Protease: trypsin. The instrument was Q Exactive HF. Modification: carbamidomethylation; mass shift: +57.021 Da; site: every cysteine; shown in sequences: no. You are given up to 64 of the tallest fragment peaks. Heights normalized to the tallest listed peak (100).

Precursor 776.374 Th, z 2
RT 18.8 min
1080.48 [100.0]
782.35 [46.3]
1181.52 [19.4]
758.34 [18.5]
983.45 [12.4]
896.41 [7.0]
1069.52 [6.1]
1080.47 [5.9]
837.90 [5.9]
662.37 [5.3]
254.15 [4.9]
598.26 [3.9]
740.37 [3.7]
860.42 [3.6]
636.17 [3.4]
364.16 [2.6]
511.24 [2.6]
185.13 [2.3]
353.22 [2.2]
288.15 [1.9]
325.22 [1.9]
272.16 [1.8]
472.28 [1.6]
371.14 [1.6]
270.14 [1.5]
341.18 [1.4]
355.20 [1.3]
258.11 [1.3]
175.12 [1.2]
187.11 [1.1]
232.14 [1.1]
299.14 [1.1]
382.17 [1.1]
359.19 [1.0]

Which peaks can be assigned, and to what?
185.13 -> b2; 187.11 -> y2-NH3; 254.15 -> b3-H2O; 270.14 -> int(SVT-H2O); 272.16 -> b3; 288.15 -> int(SVT); 299.14 -> int(PSN); 353.22 -> b4-H2O; 359.19 -> int(ASVT); 364.16 -> y3; 472.28 -> b5; 511.24 -> y4; 598.26 -> y5; 782.35 -> y7; 896.41 -> y8; 1080.48 -> y10; 1181.52 -> y11

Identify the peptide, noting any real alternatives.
{"LASVTPSNPSSFCGK": 0.99}

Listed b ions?
b2, b3 and b5.

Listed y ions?
y3, y4, y5, y7, y8, y10 and y11.

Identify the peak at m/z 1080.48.
m/z: 1080.48 | Ion: y10 | Description: the last 10 residues (PSNPSSFCGK), charge 1+